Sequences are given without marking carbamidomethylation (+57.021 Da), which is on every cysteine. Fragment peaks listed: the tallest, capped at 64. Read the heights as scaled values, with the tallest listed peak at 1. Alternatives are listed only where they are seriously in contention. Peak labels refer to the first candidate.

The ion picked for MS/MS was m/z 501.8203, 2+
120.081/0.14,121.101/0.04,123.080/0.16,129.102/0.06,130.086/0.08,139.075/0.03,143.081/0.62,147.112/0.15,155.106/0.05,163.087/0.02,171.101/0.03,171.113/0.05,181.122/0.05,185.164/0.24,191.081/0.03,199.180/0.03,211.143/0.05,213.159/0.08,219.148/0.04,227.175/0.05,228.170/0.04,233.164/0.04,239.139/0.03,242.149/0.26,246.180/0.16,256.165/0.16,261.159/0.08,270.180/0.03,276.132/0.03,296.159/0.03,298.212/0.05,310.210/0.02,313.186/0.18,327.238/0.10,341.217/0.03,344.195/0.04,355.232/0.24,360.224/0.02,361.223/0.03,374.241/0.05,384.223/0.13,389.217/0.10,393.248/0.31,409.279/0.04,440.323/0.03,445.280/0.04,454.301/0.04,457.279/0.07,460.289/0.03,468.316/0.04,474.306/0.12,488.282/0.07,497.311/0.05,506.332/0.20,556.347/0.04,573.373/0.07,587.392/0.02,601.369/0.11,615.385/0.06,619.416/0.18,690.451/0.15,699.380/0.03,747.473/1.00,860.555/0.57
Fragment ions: 147.11: y1 +K | 246.18: y2 +V | 393.25: y3 +F | 506.33: y4 +L | 619.42: y5 +L | 310.21: y5 2+ | 690.45: y6 +A | 747.47: y7 +G | 374.24: y7 2+ | 860.56: y8 +L | 143.08: b1 +(+43.01)-V | 256.17: b2 +L | 313.19: b3 +G | 384.22: b4 +A | 497.31: b5 +L | 129.10: y1-H2O | 130.09: y1-NH3 | 228.17: a2 | 171.11: LG internal | 199.18: LL-CO internal | 227.18: LL internal | 233.16: LF-CO internal | 242.15: LGA internal | 261.16: LF internal | 298.21: ALL internal | 355.23: LGAL internal | 360.22: LFV internal | 445.28: ALLF internal | 120.08: F immonium
First choice: (+43.01)-VLGALLFVK
Match confidence: firm
Theoretical neutral mass: 1001.6274 Da | Source protein: Trafficking protein particle complex subunit 5 (TRAPPC5, Q8IUR0) | Residues: 82-90 | Organism: Homo sapiens | Measured neutral mass: 1001.626 Da

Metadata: This one is from Homo sapiens. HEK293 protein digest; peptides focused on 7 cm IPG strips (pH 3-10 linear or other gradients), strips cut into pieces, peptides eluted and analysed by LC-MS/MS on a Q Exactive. Sample conditions: run type: fraction series; strain: HEK293; material: cells; dose: 1 mg peptide; fraction: 04. The protease used was trypsin. Fragmentation was done with HCD.